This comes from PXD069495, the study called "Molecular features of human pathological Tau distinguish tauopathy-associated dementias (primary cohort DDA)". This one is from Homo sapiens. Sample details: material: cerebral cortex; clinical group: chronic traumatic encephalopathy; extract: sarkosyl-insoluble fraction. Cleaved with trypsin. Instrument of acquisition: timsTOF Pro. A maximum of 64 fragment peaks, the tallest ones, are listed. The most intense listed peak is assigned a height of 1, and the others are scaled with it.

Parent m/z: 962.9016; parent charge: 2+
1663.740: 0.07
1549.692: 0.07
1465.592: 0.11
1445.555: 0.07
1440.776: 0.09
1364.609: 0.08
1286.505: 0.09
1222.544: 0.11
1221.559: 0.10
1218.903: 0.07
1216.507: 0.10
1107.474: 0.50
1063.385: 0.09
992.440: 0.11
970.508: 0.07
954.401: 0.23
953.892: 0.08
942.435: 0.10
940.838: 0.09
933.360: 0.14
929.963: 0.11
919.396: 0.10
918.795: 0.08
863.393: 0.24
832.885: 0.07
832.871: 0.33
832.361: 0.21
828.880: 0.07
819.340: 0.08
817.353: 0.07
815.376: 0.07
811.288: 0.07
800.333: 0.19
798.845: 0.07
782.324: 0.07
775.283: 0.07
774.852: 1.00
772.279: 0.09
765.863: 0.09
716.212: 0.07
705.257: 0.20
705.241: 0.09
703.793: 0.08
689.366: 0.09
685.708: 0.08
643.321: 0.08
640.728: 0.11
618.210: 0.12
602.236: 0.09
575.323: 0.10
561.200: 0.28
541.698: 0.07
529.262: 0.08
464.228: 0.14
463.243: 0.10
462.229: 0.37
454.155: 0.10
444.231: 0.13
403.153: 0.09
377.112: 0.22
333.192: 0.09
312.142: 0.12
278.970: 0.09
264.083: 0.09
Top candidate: SC(+71.04)DPSGSIDEC(+71.04)NIETGR
Confidence: almost certain, 99%
Alternatives: none in contention
PTMs: propionamide on C2 and propionamide on C11
Chemical formula: C74H121N23O33S2
Calculated monoisotopic mass: 1923.7939 Da
Mass error: -2.7 ppm
Share of listed intensity explained: 53%
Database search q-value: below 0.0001
Species: Homo sapiens
Observed mass: 1923.789 Da
Termini: one end was not made by the enzyme
Labelled peaks:
1663.740: 0.07 y15
1549.692: 0.07 ?
1465.592: 0.11 ?
1445.555: 0.07 b13-H2O
1440.776: 0.09 ?
1364.609: 0.08 y12
1286.505: 0.09 ?
1222.544: 0.11 ?
1221.559: 0.10 ?
1218.903: 0.07 ?
1216.507: 0.10 ?
1107.474: 0.50 y9
1063.385: 0.09 ?
992.440: 0.11 y8
970.508: 0.07 ?
954.401: 0.23 p-NH3^2+
953.892: 0.08 p-H2O^2+
942.435: 0.10 ?
940.838: 0.09 ?
933.360: 0.14 b9
929.963: 0.11 ?
919.396: 0.10 y16^2+
918.795: 0.08 ?
863.393: 0.24 y7
832.885: 0.07 ?
832.871: 0.33 ?
832.361: 0.21 y15^2+
828.880: 0.07 ?
819.340: 0.08 ?
817.353: 0.07 ?
815.376: 0.07 ?
811.288: 0.07 ?
800.333: 0.19 b8-H2O
798.845: 0.07 ?
782.324: 0.07 ?
775.283: 0.07 ?
774.852: 1.00 y14^2+
772.279: 0.09 ?
765.863: 0.09 ?
716.212: 0.07 ?
705.257: 0.20 b7
705.241: 0.09 ?
703.793: 0.08 ?
689.366: 0.09 y6
685.708: 0.08 ?
643.321: 0.08 ?
640.728: 0.11 ?
618.210: 0.12 b6
602.236: 0.09 ?
575.323: 0.10 y5
561.200: 0.28 b5
541.698: 0.07 ?
529.262: 0.08 ?
464.228: 0.14 ?
463.243: 0.10 ?
462.229: 0.37 y4
454.155: 0.10 ?
444.231: 0.13 ?
403.153: 0.09 ?
377.112: 0.22 b3
333.192: 0.09 y3
312.142: 0.12 ?
278.970: 0.09 ?
264.083: 0.09 ?